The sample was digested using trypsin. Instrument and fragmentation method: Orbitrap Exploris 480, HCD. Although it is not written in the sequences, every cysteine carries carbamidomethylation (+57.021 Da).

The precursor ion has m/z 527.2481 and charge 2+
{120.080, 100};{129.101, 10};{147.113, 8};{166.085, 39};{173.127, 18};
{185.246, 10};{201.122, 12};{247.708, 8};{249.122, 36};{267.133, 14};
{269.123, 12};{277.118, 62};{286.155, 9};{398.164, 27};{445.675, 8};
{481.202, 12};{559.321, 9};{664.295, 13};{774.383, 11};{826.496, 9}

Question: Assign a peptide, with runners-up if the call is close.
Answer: FEIPGNETF [0.98]

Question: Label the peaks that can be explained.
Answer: 120.080: immonium F, 277.118: b2, 166.085: y1, 249.122: a2, 398.164: internal-PGNE, 267.133: y2, 664.295: y6, 269.123: internal-PGN

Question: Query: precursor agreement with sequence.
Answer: Referenced to the computed m/z of 527.2480, the error is +0.2 ppm.

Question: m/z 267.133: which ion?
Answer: The identity of the m/z 267.133 peak is y2: the last 2 residues (TF), charge 1+.

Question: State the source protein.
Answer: Serine hydroxymethyltransferase (mel-32, P50432), residues 499 to 507.

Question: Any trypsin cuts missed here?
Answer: Zero missed sites.